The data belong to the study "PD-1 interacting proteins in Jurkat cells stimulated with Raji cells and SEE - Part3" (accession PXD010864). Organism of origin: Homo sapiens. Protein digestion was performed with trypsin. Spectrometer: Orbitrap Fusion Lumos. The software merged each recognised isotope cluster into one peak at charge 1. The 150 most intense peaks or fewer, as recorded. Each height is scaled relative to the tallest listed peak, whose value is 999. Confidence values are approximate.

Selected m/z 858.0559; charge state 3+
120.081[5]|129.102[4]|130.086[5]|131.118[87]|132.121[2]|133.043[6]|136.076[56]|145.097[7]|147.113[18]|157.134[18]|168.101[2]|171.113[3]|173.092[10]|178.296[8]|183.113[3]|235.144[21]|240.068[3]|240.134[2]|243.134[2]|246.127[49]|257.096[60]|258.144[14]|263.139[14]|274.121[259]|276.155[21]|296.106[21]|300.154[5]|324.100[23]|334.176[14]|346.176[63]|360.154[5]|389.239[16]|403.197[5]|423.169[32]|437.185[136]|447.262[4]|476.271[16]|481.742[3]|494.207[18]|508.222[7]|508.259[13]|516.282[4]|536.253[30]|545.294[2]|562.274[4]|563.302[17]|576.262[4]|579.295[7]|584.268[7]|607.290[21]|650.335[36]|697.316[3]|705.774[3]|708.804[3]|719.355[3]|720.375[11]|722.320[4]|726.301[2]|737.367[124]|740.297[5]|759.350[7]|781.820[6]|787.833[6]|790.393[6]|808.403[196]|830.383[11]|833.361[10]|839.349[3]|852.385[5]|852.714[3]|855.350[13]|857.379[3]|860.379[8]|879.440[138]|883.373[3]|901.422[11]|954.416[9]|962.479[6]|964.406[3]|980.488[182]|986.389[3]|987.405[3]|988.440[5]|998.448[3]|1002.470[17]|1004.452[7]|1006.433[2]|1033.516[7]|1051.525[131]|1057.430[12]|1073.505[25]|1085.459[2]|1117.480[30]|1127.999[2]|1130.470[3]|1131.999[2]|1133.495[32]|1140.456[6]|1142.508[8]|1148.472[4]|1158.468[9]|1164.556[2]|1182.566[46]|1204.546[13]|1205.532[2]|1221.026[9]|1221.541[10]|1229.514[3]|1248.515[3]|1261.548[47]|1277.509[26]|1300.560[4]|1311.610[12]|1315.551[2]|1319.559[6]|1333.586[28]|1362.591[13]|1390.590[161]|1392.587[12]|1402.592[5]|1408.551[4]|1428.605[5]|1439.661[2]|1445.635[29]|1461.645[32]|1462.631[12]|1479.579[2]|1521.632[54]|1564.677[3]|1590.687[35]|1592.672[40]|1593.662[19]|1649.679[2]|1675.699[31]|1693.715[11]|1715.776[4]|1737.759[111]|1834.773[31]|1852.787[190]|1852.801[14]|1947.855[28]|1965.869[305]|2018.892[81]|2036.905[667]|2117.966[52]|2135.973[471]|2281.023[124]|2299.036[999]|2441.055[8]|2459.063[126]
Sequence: LC[Carbamidomethyl]YVALDFEQEMATAASSSSLEK and a sodium ion in place of a proton (+21.982 Da), position not fixed by the fragments (confidence 90%)
Fragment ions: 120.081: imm F | 129.102: y1-H2O | 130.086: y1-NH3 | 133.043: imm C(cam) | 136.076: imm Y | 145.097: internal-AT-CO | 147.113: y1 | 171.113: internal-VA | 173.092: internal-AT | 235.144: internal-YV-CO | 243.134: internal-LE | 246.127: a2 | 258.144: y2-H2O | 263.139: internal-YV | 274.121: b2 | 276.155: y2 | 296.106: internal-C[Carbamidomethyl]Y-CO | 300.154: internal-ALD | 324.100: internal-C[Carbamidomethyl]Y | 334.176: internal-YVA | 389.239: y3 | 423.169: internal-C[Carbamidomethyl]YV | 437.185: b3 | 447.262: internal-YVAL | 476.271: y4 | 481.742: y10-H2O++ | 494.207: internal-C[Carbamidomethyl]YVA | 508.259: a4 | 536.253: b4 | 545.294: y5-H2O | 563.302: y5 | 579.295: a5 | 607.290: b5 | 650.335: y6 | 719.355: y7-H2O | 720.375: b6 | 737.367: y7 | 790.393: y8-H2O | 808.403: y8 | 852.385: parent-NH3+++ | 852.714: parent-NH3+++ iso1 | 860.379: y16-H2O++ | 879.440: y9 | 962.479: y10-H2O | 980.488: y10 | 1033.516: y11-H2O | 1051.525: y11 | 1133.495: b9 | 1164.556: y12-H2O | 1182.566: y12 | 1221.026: y22-H2O++ | 1261.548: b10 | 1311.610: y13 | 1362.591: a11 | 1390.590: b11 | 1439.661: y14 | 1521.632: b12 | 1564.677: a13 | 1590.687: y15 | 1592.672: b13 | 1593.662: b13 iso1 | 1675.699: b14-H2O | 1693.715: b14 | 1737.759: y16 | 1834.773: y17-H2O | 1852.787: y17 | 1947.855: y18-H2O | 1965.869: y18 | 2018.892: y19-H2O | 2036.905: y19 | 2117.966: y20-H2O | 2135.973: y20 | 2281.023: y21-H2O | 2299.036: y21 | 2441.055: y22-H2O | 2459.063: y22